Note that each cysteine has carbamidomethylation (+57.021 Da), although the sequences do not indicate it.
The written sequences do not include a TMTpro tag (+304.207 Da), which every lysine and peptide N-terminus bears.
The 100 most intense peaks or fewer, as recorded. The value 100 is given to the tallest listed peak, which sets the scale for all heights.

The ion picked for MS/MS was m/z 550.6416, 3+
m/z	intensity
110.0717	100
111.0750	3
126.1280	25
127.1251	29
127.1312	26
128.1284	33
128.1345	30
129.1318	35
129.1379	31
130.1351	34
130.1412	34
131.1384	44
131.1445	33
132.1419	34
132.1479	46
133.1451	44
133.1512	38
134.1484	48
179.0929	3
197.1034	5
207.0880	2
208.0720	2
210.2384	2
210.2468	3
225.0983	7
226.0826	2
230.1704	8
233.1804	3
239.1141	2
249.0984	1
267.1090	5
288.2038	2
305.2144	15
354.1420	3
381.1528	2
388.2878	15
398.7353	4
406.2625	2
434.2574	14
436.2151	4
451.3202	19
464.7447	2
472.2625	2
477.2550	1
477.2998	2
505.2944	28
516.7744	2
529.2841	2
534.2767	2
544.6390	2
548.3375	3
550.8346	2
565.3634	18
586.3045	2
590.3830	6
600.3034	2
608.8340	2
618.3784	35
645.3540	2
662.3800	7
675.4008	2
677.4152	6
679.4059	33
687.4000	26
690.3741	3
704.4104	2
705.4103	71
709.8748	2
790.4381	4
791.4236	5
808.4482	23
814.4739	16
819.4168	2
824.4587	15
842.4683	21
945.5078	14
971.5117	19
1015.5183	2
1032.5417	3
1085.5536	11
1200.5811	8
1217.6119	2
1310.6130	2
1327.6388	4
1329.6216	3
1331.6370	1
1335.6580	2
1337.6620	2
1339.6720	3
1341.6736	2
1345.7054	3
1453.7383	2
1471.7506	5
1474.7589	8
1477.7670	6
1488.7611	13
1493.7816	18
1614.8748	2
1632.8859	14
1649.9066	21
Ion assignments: 451.3202 is y1 | 565.3634 is y2 | 679.4059 is y3 | 808.4482 is y4 | 945.5078 is y5 | 1032.5417 is y6 | 516.7744 is y6++ | 608.8340 is y8++ | 434.2574 is b1 | 505.2944 is b2 | 618.3784 is b3 | 705.4103 is b4 | 842.4683 is b5 | 971.5117 is b6 | 1085.5536 is b7 | 600.3034 is b8++ | 548.3375 is y2-NH3 | 662.3800 is y3-NH3 | 790.4381 is y4-H2O | 791.4236 is y4-NH3 | 464.7447 is y5-NH3++ | 1015.5183 is y6-NH3 | 687.4000 is b4-H2O | 824.4587 is b5-H2O | 477.2550 is b6-H2O++ | 534.2767 is b7-H2O++ | 406.2625 is a1 | 477.2998 is a2 | 590.3830 is a3 | 677.4152 is a4 | 814.4739 is a5 | 544.6390 is precursor-H2O+++ | 1649.9066 is precursor | 197.1034 is int. SH-CO | 207.0880 is int. SH-H2O | 225.0983 is int. SH | 239.1141 is int. HE-CO | 249.0984 is int. HE-H2O | 267.1090 is int. HE | 354.1420 is int. SHE | 381.1528 is int. HEN | 110.0717 is immonium H | 305.2144 is cleaved tag | 126.1280 is reporter ion | 127.1251 is reporter ion | 127.1312 is reporter ion | 128.1284 is reporter ion | 128.1345 is reporter ion | 129.1318 is reporter ion | 129.1379 is reporter ion | 130.1351 is reporter ion | 130.1412 is reporter ion | 131.1384 is reporter ion | 131.1445 is reporter ion | 132.1419 is reporter ion | 132.1479 is reporter ion | 133.1451 is reporter ion | 133.1512 is reporter ion | 134.1484 is reporter ion | 111.0750 is immonium H isotope
Peptide candidates: {"EALSHENNK": "firm"}
Calculated mass: 1648.9030 Da
Error: -0.0 ppm
Bond coverage: 8 of 8
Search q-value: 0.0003
Source protein: Gamma-soluble NSF attachment protein (NAPG, A0A9F2R1Z5)
Stretches of unproven order: none

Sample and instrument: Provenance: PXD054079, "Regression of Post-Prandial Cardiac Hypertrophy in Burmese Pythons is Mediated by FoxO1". The material is from Python bivittatus. Protease used: trypsin. Measured on Q Exactive HF-X. Multiply charged fragments may be listed at their singly charged m/z, since the data were charge-deconvoluted.